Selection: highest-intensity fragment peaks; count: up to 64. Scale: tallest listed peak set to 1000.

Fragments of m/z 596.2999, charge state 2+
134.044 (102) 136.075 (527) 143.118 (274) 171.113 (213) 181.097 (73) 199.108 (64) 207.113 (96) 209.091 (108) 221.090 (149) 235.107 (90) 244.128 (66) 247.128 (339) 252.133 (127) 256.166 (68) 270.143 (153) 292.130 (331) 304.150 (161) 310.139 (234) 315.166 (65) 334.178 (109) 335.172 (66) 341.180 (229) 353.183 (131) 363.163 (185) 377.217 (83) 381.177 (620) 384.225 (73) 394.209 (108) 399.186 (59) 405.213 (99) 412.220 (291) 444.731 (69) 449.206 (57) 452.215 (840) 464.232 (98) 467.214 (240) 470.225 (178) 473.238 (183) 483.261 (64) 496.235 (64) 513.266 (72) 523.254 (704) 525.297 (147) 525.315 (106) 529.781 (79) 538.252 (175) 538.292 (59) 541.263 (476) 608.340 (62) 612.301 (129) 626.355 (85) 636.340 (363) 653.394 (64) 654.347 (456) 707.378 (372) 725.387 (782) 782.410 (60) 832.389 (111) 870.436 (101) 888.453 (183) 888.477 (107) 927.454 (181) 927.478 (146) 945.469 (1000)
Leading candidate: EPTAAAIAYGLD - 0.75 or EPTAAALAYGLD - 0.20
I/L variants: identical fragment masses.
Observed mass: 1190.585 Da
Identified fragments (best match): y1 134.04, y2 247.13, y3 304.15, y4 467.21, y5 538.25, b4 399.19, b5 470.23, b6 541.26, b7 654.35, b8 725.39, b9 888.45, b10 945.47, y4-H2O 449.21, b2-H2O 209.09, b3-H2O 310.14, b4-H2O 381.18, b5-H2O 452.22, b6-H2O 523.25, b7-H2O 636.34, b8-H2O 707.38, b9-H2O 870.44, b10-H2O 927.45, a2 199.11, a6 513.27, a7 626.36, internal GL-CO 143.12, internal GL 171.11, internal AY-CO 207.11, internal AY 235.11, internal TAA 244.13, internal PTA-H2O 252.13, internal AAI 256.17, internal PTA 270.14, internal AYG 292.13, internal TAAA 315.17, internal YGL 334.18, internal PTAA 341.18, internal IAYG 405.21, internal PTAAA 412.22, immonium Y 136.08

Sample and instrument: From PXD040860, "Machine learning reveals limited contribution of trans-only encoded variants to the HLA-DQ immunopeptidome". Sample from Homo sapiens. Sample conditions: run type: fraction series; strain: IHW09090; material: HLA-homozygous B lymphoblastoid cells; medium: RPMI with 15% fetal bovine serum and sodium pyruvate; extract: HLA-DQ-bound peptides (SPVL3 antibody affinity eluate); fraction: RP-HPLC fraction 22. Digestion: none; peptides measured without protease treatment. Mass spectrometer used: TripleTOF 5600.